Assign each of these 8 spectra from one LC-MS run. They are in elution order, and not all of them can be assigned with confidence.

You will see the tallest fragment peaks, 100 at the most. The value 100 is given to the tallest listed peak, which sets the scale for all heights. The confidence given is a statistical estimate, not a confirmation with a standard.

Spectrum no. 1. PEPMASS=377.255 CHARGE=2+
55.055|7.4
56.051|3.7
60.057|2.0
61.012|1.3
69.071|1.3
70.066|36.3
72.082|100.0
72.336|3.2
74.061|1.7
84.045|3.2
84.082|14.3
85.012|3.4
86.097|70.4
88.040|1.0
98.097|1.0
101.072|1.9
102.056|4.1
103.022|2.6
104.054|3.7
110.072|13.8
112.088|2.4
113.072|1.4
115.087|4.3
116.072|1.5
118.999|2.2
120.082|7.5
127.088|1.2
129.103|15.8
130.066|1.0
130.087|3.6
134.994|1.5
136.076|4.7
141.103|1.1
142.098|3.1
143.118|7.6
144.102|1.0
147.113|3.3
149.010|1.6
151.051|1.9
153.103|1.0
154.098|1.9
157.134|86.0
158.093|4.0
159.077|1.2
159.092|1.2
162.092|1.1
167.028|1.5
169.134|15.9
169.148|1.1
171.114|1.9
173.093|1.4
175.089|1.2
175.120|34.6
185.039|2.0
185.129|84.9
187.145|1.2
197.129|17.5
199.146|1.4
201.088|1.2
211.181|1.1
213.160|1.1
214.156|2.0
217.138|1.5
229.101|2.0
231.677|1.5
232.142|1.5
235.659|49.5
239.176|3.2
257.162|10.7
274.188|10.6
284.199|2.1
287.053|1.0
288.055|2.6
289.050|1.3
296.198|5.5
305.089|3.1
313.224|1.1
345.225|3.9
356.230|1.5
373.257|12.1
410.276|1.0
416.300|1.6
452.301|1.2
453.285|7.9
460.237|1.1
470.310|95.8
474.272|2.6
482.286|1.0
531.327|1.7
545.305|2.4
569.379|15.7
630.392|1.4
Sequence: ALVPVVR
How sure: 70%
Next best: none
Fragment matches: immonium P 70.066; immonium V 72.082; immonium L/I 86.097; immonium R-NH3 112.088; a2 157.134; y1-NH3 158.093; int VP-CO 169.134; y1 175.120; b2 185.129; int VP 197.129; int VV 199.146; int LV 213.160; y4++ 235.659; y2-NH3 257.162; y2 274.188; b3 284.199; int VPV 296.198; y3-NH3 356.230; y3 373.257; y4-H2O 452.301; y4-NH3 453.285; y4 470.310; y5 569.379

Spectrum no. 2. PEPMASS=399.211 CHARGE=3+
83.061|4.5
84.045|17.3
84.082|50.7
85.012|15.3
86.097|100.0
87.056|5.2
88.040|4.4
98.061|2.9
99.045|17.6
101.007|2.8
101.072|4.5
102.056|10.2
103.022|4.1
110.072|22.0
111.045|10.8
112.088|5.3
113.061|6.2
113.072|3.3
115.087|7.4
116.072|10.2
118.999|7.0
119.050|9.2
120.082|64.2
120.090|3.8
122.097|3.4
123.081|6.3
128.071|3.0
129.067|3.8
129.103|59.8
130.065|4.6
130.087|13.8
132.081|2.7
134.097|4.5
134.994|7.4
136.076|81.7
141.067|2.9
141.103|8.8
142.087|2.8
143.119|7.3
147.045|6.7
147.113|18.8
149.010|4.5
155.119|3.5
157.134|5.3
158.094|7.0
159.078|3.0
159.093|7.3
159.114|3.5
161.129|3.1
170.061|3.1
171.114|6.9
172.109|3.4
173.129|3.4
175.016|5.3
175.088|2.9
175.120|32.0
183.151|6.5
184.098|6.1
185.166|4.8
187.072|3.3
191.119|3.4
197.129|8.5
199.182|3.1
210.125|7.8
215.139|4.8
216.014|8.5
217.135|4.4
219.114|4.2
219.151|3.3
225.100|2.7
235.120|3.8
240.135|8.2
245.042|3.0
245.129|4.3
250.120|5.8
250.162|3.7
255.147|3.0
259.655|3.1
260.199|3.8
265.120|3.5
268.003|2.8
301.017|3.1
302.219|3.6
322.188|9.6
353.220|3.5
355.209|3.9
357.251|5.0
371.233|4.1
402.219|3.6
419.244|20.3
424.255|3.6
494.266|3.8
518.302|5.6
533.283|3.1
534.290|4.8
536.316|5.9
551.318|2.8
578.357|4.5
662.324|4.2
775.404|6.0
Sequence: YEKLENPFR
How sure: 85%
Next best: none
Monoisotopic mass: 1194.6033 Da
Matched intensity: 47%
Cleavages seen: 6 of 8
Protein: Hypothetical (Monoheme) protein (KsCSTR_07900, Q1PZE7)
Protein positions: 131-139
Fragment matches: immonium E-H2O 84.045; immonium K-NH3 84.082; immonium L/I 86.097; immonium N 87.056; immonium E 102.056; immonium R-NH3 112.088; immonium F 120.082; immonium Y 136.076; y1-NH3 158.094; y1 175.120; y3++ 210.125; a2 265.120; y2 322.188; y3-NH3 402.219; y3 419.244; y4 533.283; b4 534.290; y5 662.324; y6 775.404

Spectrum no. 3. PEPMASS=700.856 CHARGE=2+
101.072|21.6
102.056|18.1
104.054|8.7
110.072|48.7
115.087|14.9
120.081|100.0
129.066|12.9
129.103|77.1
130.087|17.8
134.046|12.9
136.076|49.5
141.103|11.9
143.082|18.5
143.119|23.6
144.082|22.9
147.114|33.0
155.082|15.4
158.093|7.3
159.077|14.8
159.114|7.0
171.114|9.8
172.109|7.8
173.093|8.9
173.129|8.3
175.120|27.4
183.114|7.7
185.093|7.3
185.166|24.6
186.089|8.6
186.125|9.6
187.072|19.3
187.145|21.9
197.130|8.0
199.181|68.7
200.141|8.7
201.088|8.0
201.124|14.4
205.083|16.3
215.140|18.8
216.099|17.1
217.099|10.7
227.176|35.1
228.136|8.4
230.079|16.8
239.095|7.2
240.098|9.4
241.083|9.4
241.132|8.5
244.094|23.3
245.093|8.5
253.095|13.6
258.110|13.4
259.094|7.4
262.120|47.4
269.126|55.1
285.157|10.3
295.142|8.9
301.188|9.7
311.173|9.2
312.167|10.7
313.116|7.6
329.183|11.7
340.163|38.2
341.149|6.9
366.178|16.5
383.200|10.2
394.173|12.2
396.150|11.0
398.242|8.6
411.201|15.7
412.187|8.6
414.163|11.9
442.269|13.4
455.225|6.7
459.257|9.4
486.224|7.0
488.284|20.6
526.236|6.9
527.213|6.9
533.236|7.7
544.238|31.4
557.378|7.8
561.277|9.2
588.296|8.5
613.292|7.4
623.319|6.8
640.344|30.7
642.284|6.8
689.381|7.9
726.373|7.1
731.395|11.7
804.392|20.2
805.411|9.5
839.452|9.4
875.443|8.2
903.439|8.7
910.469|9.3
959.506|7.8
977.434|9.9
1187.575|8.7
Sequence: unidentified

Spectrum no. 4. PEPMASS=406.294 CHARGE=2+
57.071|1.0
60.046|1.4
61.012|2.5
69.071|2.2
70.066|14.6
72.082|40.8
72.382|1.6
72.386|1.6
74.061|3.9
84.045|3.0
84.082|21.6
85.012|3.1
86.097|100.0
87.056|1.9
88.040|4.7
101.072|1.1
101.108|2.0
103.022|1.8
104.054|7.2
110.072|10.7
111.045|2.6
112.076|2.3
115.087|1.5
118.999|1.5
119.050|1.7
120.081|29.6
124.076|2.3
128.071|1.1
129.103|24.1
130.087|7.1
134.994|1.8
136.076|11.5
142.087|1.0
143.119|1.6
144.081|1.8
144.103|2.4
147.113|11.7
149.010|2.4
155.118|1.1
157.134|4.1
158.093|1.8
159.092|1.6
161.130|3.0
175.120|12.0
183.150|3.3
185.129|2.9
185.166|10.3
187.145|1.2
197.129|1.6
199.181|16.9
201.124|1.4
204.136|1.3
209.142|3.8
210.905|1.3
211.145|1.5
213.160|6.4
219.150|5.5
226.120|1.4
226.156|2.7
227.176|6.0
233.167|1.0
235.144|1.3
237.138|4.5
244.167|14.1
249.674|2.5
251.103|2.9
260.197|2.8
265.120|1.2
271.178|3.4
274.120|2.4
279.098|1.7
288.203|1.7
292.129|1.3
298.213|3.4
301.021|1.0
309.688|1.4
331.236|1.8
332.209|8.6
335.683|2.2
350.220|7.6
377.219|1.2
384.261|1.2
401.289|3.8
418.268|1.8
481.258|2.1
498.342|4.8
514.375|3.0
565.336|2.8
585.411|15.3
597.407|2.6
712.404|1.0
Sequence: LLAIIIR
How sure: 35%
Next best: LIAILIR (confidence 35%)
Fragment matches (best match): immonium L/I 86.097; y1-NH3 158.093; y1 175.120; a2 199.181; b2 227.176; y2-NH3 271.178; y2 288.203; b3 298.213; y3-NH3 384.261; y3 401.289; y4 514.375; y5 585.411

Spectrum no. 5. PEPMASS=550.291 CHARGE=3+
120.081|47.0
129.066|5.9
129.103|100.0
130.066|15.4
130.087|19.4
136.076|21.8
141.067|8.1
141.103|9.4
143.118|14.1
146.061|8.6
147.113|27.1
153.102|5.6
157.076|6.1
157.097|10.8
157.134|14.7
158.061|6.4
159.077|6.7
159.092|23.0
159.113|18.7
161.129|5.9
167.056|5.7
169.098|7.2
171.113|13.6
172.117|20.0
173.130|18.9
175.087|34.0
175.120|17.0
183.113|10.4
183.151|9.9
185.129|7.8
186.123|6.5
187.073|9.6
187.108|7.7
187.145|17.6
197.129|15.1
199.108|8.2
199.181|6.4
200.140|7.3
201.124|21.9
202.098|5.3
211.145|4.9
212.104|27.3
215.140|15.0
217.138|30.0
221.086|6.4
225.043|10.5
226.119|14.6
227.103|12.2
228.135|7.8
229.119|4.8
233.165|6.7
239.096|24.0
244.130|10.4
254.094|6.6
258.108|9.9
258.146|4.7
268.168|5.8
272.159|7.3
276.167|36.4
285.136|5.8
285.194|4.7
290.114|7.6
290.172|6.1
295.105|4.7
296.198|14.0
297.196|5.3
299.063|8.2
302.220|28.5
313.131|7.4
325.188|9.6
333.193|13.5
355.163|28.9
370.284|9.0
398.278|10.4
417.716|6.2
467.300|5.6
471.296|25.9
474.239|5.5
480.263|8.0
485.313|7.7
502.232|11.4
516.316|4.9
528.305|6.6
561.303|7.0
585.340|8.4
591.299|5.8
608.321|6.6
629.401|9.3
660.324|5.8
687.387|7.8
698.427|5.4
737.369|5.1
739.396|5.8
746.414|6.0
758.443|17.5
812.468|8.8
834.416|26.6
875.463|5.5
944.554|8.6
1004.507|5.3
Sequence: no reliable match

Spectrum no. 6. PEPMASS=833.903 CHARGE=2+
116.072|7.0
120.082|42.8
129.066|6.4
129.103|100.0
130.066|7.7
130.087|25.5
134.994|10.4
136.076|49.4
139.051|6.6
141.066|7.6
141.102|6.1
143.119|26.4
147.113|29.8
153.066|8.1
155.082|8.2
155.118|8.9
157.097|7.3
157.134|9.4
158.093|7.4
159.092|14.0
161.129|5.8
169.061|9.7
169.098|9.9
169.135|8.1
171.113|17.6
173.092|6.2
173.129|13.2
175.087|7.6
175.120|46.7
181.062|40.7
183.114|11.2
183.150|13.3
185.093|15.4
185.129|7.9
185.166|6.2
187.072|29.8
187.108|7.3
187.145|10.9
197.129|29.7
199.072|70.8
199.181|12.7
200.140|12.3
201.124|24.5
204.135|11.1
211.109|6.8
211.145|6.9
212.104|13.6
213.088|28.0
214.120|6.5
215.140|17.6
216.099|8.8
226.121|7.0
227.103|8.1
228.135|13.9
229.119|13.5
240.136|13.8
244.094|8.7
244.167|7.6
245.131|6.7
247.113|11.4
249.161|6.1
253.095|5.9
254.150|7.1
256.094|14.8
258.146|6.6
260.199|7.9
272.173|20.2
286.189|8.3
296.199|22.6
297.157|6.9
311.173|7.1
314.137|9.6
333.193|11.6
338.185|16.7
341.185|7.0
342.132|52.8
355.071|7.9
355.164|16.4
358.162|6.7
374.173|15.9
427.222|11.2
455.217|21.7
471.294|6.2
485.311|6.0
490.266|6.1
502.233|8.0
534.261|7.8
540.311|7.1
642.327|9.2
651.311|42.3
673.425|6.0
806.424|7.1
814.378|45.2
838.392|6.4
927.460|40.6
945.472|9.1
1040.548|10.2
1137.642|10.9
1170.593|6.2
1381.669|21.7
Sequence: EGVPDEIIYPSEYR
How sure: 95%
Next best: none
Monoisotopic mass: 1665.7886 Da
Matched intensity: 27%
Cleavages seen: 8 of 13
Protein: Putative general secretion pathway protein D (pulD, A0A6G7GUN4)
Protein positions: 68-81
Fragment matches: immonium Y 136.076; y1-NH3 158.093; b2-H2O 169.061; y1 175.120; b2 187.072; int GVP 254.150; a3 258.146; int PSE 314.137; y2 338.185; int PDE 342.132; int DEI 358.162; int PDEI 455.217; y5 651.311; y6 814.378; y7 927.460; y8 1040.548; y11 1381.669

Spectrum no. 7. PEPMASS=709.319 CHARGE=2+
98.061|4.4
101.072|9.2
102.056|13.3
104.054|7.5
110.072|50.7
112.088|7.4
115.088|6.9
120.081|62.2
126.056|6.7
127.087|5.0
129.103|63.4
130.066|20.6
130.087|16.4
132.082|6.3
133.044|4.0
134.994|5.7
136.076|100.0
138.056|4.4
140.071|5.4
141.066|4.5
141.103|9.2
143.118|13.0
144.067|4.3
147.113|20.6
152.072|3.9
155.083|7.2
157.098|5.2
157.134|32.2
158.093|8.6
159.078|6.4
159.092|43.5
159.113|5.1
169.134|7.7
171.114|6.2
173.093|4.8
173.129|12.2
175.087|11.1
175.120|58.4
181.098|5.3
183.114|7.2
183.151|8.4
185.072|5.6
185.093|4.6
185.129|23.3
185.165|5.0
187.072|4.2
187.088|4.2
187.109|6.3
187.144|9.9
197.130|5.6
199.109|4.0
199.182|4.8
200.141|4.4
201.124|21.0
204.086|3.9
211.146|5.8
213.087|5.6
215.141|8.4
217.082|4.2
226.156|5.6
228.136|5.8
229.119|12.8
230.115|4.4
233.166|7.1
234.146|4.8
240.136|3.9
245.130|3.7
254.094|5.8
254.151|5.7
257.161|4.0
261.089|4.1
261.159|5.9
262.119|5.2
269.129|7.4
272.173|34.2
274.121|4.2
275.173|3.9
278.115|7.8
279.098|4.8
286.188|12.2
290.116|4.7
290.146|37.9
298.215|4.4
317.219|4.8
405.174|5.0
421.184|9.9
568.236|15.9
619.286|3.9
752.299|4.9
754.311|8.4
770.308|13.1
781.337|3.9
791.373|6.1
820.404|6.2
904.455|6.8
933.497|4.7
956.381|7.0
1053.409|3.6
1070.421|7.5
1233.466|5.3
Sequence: SLYNWWYDDR
How sure: 70%
Next best: none
Fragment matches: immonium R-NH3 112.088; immonium Y 136.076; y1-NH3 158.093; immonium W 159.092; a2 173.129; y1 175.120; b2-H2O 183.114; b2 201.124; y2 290.146; y3 405.174; y4 568.236; y5 754.311

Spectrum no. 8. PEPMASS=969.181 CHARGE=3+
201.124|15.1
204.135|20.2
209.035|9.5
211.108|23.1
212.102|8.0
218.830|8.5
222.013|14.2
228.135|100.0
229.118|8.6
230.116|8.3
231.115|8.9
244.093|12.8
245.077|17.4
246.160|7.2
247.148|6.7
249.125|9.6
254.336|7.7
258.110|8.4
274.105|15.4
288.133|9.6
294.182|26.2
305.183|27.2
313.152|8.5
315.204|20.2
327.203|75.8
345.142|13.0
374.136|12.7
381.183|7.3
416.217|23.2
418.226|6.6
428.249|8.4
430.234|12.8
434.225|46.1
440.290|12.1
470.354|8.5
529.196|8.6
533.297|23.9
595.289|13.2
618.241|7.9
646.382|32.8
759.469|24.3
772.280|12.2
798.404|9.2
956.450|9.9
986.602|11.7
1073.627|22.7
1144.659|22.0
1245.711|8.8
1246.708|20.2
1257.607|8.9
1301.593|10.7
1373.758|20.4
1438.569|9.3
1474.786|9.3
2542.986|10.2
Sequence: unassigned

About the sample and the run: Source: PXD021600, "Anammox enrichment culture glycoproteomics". Organisms in this study: Candidatus Kuenenia stuttgartensis and Candidatus Brocadia sapporoensis. Sample conditions: material: enrichment culture biomass. The digestion used trypsin. Mass spectrometer: Q Exactive. Fragmentation method: HCD.